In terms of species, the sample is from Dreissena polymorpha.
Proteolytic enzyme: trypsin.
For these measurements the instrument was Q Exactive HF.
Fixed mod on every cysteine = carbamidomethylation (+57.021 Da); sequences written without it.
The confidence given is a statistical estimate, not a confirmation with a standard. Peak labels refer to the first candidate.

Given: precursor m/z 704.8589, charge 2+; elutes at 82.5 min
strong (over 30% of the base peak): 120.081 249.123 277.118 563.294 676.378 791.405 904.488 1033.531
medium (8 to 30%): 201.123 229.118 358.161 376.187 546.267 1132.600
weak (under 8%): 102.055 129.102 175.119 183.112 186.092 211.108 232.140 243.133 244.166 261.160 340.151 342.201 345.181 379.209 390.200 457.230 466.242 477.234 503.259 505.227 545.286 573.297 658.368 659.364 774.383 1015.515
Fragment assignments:
* 175.119 = y1
* 232.140 = y2
* 379.209 = y3
* 466.242 = y4
* 563.294 = y5
* 676.378 = y6
* 791.405 = y7
* 904.488 = y8
* 1033.531 = y9
* 1132.600 = y10
* 277.118 = b2
* 376.187 = b3
* 505.227 = b4
* 545.286 = y5-18
* 546.267 = y5-17
* 658.368 = y6-18
* 774.383 = y7-17
* 1015.515 = y9-18
* 249.123 = a2
* 477.234 = a4
* 201.123 = internal-EV-28
* 211.108 = internal-EV-18
* 229.118 = internal-EV
* 243.133 = internal-EL
* 340.151 = internal-EVE-18
* 342.201 = internal-VEL
* 358.161 = internal-EVE
* 457.230 = internal-VELD
* 102.055 = imm(E)
* 120.081 = imm(F)
Assignment: FEVELDLPSFGR
Assignment confidence: likely, 75%
Next best: FEVEIDLPSFGR [long shot, 25%]